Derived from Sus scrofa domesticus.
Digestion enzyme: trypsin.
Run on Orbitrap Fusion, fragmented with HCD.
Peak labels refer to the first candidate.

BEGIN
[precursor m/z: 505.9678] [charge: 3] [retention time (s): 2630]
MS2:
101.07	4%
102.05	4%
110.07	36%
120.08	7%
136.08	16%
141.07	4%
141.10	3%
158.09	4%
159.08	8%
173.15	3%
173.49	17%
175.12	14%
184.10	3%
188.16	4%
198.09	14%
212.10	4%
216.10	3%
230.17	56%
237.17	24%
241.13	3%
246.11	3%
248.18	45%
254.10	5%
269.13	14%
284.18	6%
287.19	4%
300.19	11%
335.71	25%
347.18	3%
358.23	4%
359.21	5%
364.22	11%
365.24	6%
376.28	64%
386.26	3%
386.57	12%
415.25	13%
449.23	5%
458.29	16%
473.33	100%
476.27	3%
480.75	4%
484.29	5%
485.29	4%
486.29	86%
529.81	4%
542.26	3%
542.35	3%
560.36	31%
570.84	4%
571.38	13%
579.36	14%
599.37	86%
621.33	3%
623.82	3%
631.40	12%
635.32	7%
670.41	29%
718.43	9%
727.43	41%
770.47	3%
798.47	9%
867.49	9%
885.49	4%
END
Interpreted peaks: {"376.28": "y1", "473.33": "y2", "237.17": "y2^2", "560.36": "y3", "631.40": "y4", "718.43": "y5", "287.19": "b1", "358.23": "b2", "415.25": "b3", "486.29": "b4", "599.37": "b5", "670.41": "b6", "727.43": "b7", "798.47": "b8", "885.49": "b9", "542.35": "y3-H2O", "867.49": "b9-H2O", "458.29": "a4", "571.38": "a5", "770.47": "a8", "141.07": "AS-H2O internal", "159.08": "AS internal", "198.09": "GAS-H2O internal", "216.10": "GAS internal", "246.11": "SAS internal", "230.17": "whole tag"}
Interpretation: [+229.1629]-GAGAIAGASASPK[+229.1629] - 0.99
Calculated monoisotopic mass: 1514.8822 Da
Error: -0.4 ppm
Measured neutral mass: 1514.882 Da
Order not shown by the fragments: none